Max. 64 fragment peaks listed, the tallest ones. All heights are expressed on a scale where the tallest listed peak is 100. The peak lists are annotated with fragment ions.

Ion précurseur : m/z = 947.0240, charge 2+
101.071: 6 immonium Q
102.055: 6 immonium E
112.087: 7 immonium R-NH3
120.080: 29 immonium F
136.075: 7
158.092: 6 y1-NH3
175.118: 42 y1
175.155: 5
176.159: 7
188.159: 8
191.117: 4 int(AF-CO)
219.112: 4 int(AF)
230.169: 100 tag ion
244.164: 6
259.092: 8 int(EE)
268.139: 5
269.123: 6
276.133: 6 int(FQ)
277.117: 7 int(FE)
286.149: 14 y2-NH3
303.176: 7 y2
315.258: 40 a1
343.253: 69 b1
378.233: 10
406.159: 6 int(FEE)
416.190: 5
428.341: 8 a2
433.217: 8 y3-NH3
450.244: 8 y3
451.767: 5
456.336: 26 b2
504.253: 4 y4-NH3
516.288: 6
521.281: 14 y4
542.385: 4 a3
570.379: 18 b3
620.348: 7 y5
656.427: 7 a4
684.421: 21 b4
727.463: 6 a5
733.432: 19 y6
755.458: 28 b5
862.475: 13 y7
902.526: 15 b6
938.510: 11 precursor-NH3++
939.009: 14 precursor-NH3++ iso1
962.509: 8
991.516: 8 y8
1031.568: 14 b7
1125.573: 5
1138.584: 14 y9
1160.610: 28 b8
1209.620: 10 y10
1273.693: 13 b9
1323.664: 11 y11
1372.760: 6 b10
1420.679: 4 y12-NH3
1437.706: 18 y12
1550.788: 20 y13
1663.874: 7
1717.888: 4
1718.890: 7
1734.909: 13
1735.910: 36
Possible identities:
- (+229.16)-LLNNAFEELVAFQR | very strong
Mods: a TMT 6/10/11-plex tag on the N-terminus
Molecular formula: C84[13C]4H138N21[15N]O24
Backbone bonds with an ion: 13 of 13
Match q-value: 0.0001
Protein match: DNA replication licensing factor MCM3 (MCM3, P25205)
Residues: 65-78
Species: Homo sapiens

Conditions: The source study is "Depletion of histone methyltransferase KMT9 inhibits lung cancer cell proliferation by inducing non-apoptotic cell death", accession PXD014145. The sample is from Homo sapiens. Sample details: strain: A549; material: cells; time: 3 days after transfection; medium: DMEM with 10% fetal calf serum; mixed conditions: siControl and siKMT9alpha knock-down, 4 replicates each. Proteins were digested with trypsin. The instrument in this experiment was Q Exactive; ions were fragmented by HCD.